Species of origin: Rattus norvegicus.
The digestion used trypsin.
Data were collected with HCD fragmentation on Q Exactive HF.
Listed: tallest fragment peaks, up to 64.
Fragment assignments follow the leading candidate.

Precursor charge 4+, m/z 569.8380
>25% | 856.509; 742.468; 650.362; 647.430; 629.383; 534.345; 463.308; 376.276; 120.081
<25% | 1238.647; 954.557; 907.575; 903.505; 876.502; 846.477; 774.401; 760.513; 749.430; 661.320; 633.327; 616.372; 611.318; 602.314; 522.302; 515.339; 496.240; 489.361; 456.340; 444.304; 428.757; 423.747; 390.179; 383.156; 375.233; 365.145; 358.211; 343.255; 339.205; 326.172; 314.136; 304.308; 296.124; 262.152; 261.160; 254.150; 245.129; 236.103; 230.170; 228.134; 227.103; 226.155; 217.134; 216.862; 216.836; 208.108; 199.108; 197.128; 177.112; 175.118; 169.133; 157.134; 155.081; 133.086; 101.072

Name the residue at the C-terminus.
Lysine [K].

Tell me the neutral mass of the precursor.
M = (m/z − 1.00728) × 4 = 2275.323 Da.

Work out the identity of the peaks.
* 534.345 = y3
* 463.308 = y2
* 629.383 = b4
* 856.509 = b6
* 376.276 = y1
* 120.081 = imm F
* 647.430 = y4
* 742.468 = b5
* 515.339 = b3
* 227.103 = PE internal
* 230.170 = whole tag
* 661.320 = PESSLF internal
* 314.136 = PES internal
* 444.304 = b2
* 760.513 = y5
* 296.124 = PES-H2O internal
* 907.575 = y6
* 261.160 = LF internal
* 228.134 = NL internal
* 199.108 = PE-CO internal

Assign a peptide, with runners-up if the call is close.
1) (+229.16)-TLANLNPESSLFIIASK(+229.16), near certain, 99%

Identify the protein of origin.
Glucose-6-phosphate isomerase (Gpi, Q6P6V0), residues 195 to 211.

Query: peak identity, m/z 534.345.
The peak at m/z 534.345 belongs to y3, i.e. the last 3 residues (ASK), charge 1+.

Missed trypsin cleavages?
No site was missed.